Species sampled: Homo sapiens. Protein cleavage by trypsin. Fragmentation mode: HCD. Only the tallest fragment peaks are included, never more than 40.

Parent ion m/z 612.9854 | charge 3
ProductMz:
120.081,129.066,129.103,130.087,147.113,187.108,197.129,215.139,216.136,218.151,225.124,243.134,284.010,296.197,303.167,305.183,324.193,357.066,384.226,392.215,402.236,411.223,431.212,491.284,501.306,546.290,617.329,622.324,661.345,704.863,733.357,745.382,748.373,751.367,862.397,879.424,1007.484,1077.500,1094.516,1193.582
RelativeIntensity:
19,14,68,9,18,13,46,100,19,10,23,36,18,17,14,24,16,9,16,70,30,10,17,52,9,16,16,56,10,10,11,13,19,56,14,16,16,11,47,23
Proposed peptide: ELVSSKVSGAQEMVSSAK (high, 99%)
Mass error: +2.4 ppm; Share of listed intensity explained: 82%; Bond coverage: 15 of 17; Protein: Perilipin-3 (PLIN3, O60664); Location: 123-140; Organism: Homo sapiens; Stretches of unproven order: E1-L2, G9-A10
Ions assigned: a2+ 215.139; y4+ 392.215; y1-H2O+ 129.103; y6+ 622.324; y7+ 751.367; y5+ 491.284; y11+ 1094.516; b2+ 243.134; VSSK internal 402.236; y3+ 305.183; y12+ 1193.582; b2-H2O+ 225.124; y15++ 748.373; SK internal 216.136; y1+ 147.113; y8-H2O++ 431.212; b3-H2O+ 324.193; y10+ 1007.484; y8+ 879.424; GA internal 129.066; y8-NH3+ 862.397; SSK internal 303.167; VS internal 187.108; y11-NH3+ 1077.500; y7-H2O+ 733.357; y2+ 218.151; y13++ 661.345; y14++ 704.863; b4-H2O+ 411.223; y1-NH3+ 130.087